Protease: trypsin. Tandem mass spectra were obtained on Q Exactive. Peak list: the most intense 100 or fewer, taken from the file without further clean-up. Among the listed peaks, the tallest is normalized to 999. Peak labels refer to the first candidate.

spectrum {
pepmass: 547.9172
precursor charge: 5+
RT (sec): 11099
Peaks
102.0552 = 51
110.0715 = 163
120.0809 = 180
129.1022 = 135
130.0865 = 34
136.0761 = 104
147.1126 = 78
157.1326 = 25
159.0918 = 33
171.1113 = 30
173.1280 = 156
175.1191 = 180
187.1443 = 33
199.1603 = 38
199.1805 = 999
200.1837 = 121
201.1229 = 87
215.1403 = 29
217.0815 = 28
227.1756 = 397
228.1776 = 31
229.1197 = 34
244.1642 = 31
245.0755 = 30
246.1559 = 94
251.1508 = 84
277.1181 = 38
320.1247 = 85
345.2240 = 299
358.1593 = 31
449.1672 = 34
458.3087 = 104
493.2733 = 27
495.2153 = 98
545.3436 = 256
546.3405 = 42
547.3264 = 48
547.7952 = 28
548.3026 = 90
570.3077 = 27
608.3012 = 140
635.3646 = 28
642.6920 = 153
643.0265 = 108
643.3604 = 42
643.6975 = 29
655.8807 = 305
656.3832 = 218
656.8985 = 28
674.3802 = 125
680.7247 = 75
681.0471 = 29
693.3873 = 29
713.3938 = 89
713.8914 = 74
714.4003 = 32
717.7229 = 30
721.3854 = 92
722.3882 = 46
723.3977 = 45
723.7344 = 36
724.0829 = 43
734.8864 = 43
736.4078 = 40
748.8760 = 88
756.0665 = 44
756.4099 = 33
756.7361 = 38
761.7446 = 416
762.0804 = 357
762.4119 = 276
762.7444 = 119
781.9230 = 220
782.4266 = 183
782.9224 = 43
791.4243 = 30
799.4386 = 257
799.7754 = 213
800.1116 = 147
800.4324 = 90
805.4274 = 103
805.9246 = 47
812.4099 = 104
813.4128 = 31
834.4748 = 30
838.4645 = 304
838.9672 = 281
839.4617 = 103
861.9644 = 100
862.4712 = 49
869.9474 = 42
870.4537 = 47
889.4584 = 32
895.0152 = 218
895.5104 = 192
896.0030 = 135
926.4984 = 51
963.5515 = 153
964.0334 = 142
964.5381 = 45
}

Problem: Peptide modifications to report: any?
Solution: No, nothing to report.

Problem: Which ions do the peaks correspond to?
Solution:
ion	m/z
y1 +R	175.1191
y2 +A	246.1559
y3 +V	345.2240
y4 +I	458.3087
y5 +S	545.3436
y6 +E	674.3802
y12++	655.8807
y13++ +D	713.3938
y14++ +H	781.9230
y15++ +L	838.4645
y16++ +L	895.0152
y17+++ +H	642.6920
y20+++ +DEI	761.7446
y21+++ +I	799.4386
b2 +LL	227.1756
a2	199.1805
int. VA	171.1113
int. SI-CO	173.1280
int. SI	201.1229
int. ES	217.0815
int. ID	229.1197
int. DE	245.0755
int. IH	251.1508
int. IDE	358.1593
int. EIHL	493.2733
Imm-E	102.0552
Imm-H	110.0715
a2 13C	200.1837
b2 13C	228.1776
y17+++ 13C	643.0265
y17+++ 13C2	643.3604
y17+++ 13C3	643.6975
y12++ 13C	656.3832
y13++ 13C	713.8914
y20+++ 13C	762.0804
y20+++ 13C2	762.4119
y20+++ 13C3	762.7444
y14++ 13C	782.4266
y14++ 13C2	782.9224
y21+++ 13C	799.7754
y21+++ 13C2	800.1116
y15++ 13C	838.9672
y15++ 13C2	839.4617
y16++ 13C	895.5104

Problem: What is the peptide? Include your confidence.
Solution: {"LLIIDEIHLLHDNRGPVLESIVAR": "99%"}